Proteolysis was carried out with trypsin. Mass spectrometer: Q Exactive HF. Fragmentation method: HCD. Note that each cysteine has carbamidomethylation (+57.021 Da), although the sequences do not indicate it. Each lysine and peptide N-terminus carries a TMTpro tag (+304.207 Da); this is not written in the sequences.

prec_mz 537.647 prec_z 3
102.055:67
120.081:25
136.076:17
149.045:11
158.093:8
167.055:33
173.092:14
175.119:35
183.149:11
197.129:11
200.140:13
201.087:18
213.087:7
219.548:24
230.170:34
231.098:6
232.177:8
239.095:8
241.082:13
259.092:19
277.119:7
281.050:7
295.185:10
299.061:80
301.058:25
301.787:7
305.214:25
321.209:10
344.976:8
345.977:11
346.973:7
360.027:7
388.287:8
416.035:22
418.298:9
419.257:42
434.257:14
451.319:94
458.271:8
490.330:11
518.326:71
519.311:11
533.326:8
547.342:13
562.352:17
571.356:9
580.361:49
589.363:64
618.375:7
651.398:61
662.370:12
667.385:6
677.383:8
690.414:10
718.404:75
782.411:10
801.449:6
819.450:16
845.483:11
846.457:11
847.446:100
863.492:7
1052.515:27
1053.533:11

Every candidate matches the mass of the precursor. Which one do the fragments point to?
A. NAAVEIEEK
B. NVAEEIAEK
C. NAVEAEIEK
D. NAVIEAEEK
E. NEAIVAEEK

Option B. Tally of matched b and y ions: 3 for A, 8 for B, 5 for C, 4 for D and 3 for E.

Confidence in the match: confident, 99%
Annotation: 102.06: imm E | 173.09: int. AE-CO | 201.09: int. AE | 231.10: int. EE-CO | 241.08: int. EE-H2O | 259.09: int. EE | 305.21: cleaved tag | 419.26: b1 | 451.32: y1 | 490.33: a2 | 518.33: b2 | 562.35: y2-H2O | 571.36: b3-H2O | 580.36: y2 | 589.36: b3 | 651.40: y3 | 690.41: a4 | 718.40: b4 | 819.45: a5 | 847.45: b5